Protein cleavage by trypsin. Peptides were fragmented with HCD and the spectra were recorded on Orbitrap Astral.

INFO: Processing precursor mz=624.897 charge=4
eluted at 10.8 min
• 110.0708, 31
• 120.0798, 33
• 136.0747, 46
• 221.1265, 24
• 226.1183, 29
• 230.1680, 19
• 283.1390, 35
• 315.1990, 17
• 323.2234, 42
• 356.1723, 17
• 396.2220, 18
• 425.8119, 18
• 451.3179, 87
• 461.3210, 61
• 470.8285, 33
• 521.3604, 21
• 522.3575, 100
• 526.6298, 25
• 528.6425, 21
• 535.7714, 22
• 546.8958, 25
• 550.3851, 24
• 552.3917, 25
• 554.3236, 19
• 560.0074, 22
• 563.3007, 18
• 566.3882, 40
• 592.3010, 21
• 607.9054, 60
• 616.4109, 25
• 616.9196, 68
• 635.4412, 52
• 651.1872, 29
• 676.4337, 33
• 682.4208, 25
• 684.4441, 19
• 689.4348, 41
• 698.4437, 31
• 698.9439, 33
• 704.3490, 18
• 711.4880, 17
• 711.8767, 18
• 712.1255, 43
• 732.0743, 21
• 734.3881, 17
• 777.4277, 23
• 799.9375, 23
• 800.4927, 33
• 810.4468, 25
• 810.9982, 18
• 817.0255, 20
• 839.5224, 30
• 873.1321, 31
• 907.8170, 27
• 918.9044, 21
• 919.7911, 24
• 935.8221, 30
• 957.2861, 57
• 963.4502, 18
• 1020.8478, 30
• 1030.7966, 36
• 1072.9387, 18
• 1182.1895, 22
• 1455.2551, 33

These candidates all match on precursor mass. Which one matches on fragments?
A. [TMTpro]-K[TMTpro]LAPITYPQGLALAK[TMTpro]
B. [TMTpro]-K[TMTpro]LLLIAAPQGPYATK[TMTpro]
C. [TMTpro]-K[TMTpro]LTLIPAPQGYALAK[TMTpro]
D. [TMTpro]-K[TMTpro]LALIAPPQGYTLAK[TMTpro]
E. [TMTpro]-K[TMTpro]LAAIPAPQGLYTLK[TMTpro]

A ([TMTpro]-K[TMTpro]LAPITYPQGLALAK[TMTpro]).

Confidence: very strong
Matched peaks: 451.32 is y1, 522.36 is y2, 635.44 is y3, 425.81 is b2^2+, 461.32 is b3^2+, 566.39 is b5^2+, 616.92 is b6^2+, 698.44 is b7^2+, 811.00 is b9^2+, 839.52 is b10^2+, 607.91 is b6-H2O^2+, 689.43 is b7-H2O^2+, 283.14 is PQG internal, 396.22 is PQGL internal, 136.07 is immonium Y, 698.94 is b7^2+ iso1